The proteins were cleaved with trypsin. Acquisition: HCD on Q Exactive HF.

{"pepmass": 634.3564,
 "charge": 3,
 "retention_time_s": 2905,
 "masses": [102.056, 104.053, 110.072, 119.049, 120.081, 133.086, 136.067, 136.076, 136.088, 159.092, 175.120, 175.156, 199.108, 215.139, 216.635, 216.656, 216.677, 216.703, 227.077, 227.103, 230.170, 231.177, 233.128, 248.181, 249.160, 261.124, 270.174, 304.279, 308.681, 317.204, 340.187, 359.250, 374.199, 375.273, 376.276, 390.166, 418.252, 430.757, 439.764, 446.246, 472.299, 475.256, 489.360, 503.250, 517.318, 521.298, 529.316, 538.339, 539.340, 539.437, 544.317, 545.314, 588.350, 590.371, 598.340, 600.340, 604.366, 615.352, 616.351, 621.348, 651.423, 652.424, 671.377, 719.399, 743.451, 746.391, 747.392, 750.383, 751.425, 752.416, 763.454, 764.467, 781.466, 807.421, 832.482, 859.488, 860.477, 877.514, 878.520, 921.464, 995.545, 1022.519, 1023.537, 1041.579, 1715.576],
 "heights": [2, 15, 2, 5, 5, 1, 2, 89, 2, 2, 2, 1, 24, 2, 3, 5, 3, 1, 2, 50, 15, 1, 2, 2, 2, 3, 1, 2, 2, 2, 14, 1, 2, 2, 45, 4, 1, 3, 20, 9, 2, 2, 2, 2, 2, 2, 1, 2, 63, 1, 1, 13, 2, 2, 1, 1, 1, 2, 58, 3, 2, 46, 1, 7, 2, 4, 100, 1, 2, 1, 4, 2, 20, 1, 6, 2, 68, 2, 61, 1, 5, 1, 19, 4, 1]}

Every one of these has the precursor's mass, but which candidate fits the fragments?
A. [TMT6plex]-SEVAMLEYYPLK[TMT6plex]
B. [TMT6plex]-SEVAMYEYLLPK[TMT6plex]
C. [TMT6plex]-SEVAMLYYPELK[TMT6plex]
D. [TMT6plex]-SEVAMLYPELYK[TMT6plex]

Chosen: D ([TMT6plex]-SEVAMLYPELYK[TMT6plex]).

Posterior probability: 99%
Marked peaks:
376.276 → y1
539.340 → y2
270.174 → y2++
652.424 → y3
781.466 → y4
878.520 → y5
439.764 → y5++
1041.579 → y6
521.298 → y6++
317.204 → b1
446.246 → b2
545.314 → b3
616.351 → b4
747.392 → b5
860.477 → b6
1023.537 → b7
359.250 → y1-NH3
763.454 → y4-H2O
430.757 → y5-H2O++
719.399 → y10-H2O++
598.340 → b4-H2O
418.252 → a2
517.318 → a3
832.482 → a6
995.545 → a7
199.108 → internal PE-CO
227.103 → internal PE
233.128 → internal YP-CO
261.124 → internal YP
340.187 → internal PEL
390.166 → internal YPE
503.250 → internal LYPE
102.056 → immonium E
104.053 → immonium M
136.076 → immonium Y
230.170 → cleaved tag